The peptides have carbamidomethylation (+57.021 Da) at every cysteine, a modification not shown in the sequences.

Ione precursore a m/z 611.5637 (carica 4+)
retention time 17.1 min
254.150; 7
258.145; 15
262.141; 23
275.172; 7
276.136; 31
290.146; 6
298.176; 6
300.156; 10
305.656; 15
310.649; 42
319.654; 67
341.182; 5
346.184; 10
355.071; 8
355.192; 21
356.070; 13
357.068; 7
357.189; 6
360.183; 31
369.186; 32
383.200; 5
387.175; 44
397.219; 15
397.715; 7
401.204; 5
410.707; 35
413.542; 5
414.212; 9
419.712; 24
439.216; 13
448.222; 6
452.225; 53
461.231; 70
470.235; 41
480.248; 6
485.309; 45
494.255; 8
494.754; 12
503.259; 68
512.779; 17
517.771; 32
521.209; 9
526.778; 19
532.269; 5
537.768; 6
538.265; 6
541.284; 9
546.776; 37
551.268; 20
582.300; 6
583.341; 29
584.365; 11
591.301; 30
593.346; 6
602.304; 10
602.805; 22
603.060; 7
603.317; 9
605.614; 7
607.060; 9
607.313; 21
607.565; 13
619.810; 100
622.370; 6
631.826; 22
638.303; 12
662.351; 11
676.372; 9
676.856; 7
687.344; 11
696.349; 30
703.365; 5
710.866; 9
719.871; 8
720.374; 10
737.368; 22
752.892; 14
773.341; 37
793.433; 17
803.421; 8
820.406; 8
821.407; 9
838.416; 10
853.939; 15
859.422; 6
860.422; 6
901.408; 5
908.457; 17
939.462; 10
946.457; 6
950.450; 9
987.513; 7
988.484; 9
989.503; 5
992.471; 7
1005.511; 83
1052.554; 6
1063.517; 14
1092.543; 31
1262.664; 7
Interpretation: RAEGHSVTTIEGLSPDGNHPLQK (prob. 0.99)
Mods: none | Precursor mass error: +0.2 ppm | Explained intensity: 70% | Order taken from the database: R1-E3, G17-N18, P20-L21, Q22-K23
Peak assignments: y2-NH3+ at 258.145, y2+ at 275.172, b5++ at 276.136, int LSP at 298.176, int IEG at 300.156, b6-H2O++ at 310.649, b6++ at 319.654, b3+ at 357.189, b7-H2O++ at 360.183, b7++ at 369.186, y7++ at 397.219, int TIEG at 401.204, b8-H2O++ at 410.707, b12+++ at 413.542, b4+ at 414.212, b8++ at 419.712, b9-H2O++ at 461.231, b9++ at 470.235, b14+++ at 480.248, y4+ at 485.309, y9-H2O++ at 494.255, y9++ at 503.259, b10-H2O++ at 517.771, int PDGNH at 521.209, b10++ at 526.778, y10-H2O++ at 537.768, y10-NH3++ at 538.265, y10++ at 546.776, b5+ at 551.268, b11-H2O++ at 582.300, b11++ at 591.301, y11++ at 603.317, precursor-H2O++++ at 607.060, precursor-NH3++++ at 607.313, precursor-NH3++++ 13C at 607.565, b12++ at 619.810, y5+ at 622.370, y12++ at 631.826, b6+ at 638.303, y13-H2O++ at 687.344, y13++ at 696.349, b14-H2O++ at 710.866, b14++ at 719.871, b14++ 13C at 720.374, b7+ at 737.368, y14++ at 752.892, y7+ at 793.433, y15++ at 803.421, b8-H2O+ at 820.406, b8+ at 838.416, y16++ at 853.939, y8+ at 908.457, b9+ at 939.462, y9-NH3+ at 988.484, y9+ at 1005.511, b10+ at 1052.554, y10+ at 1092.543

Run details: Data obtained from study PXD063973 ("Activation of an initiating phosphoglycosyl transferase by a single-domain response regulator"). The sample was obtained from Myxococcus xanthus DK 1622. Experimental condition: strain: DK1622 background; material: cells. The proteins underwent trypsin digestion. These are HCD spectra acquired on Orbitrap Exploris 480.